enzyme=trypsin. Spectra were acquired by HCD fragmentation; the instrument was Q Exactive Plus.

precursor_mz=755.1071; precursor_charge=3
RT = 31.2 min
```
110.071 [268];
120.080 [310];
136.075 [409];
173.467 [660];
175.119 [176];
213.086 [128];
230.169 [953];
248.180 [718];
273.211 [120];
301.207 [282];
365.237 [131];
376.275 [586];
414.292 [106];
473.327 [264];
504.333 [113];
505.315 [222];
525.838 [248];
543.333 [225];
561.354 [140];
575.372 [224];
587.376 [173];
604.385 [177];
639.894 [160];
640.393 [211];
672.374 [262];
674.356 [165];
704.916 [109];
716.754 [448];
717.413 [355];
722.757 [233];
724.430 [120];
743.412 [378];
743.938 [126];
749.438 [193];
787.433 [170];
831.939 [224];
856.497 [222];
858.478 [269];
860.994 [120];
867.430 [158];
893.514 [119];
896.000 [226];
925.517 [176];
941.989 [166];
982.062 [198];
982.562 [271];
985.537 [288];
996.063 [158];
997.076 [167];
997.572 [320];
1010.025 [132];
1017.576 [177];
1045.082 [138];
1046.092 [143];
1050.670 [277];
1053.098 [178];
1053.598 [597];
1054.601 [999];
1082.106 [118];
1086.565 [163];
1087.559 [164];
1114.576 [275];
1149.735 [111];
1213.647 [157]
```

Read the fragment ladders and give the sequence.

A precursor at m/z 755.1071 with charge 3+ means a neutral mass of 2262.299 Da.

y series, C-terminal residue first, counted from water plus a proton (19.018):
y2 473.327: +454.309 = a gap (could be K(+229.16) + P, in either order)
y ion 1050.670: +577.343 = a gap, left open
y ion 1149.735: +99.065 = V
Going from the last y ion to the whole peptide (MH+): 1113.57 = a gap, left open

b ladder, starting at 1.007 for a proton, read from the N-terminus:
b1 301.207: +300.200 = A with the terminal +229.16
b2 414.292: +113.085 = L/I
b3 543.333: +129.041 = E
b4 672.374: +129.041 = E
b5 743.412: +71.038 = A
b6 856.497: +113.085 = L/I
b7 985.537: +129.040 = E
b8 1114.576: +129.039 = E
b9 1213.647: +99.071 = V

Partial sequence: [+229.1629]-ALEEALEEV<577.343><454.309>. I and L are not distinguished.

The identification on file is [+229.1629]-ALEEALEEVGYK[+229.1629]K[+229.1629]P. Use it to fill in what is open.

- GYK[+229.1629]: calculated 577.343, observed 577.343
- K[+229.1629]P: calculated 454.311, observed 454.309
The whole peptide comes to 2262.308 Da, against 2262.299 measured.

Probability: 0.99
What each peak is: imm. Y = 136.08, whole tag = 230.17, a1 = 273.21, b1 = 301.21, b2 = 414.29, y2 = 473.33, y5^2 = 525.84, b3 = 543.33, y6^2 = 575.37, y7^2 = 639.89, y7^2+i = 640.39, b4 = 672.37, b5 = 743.41, precursor-17^3 = 749.44, b6 = 856.50, y11^2 = 860.99, b12^2 = 896.00, y12^2 = 925.52, y13^2 = 982.06, y13^2+i = 982.56, b7 = 985.54, y5 = 1050.67, b8 = 1114.58, y6 = 1149.74, b9 = 1213.65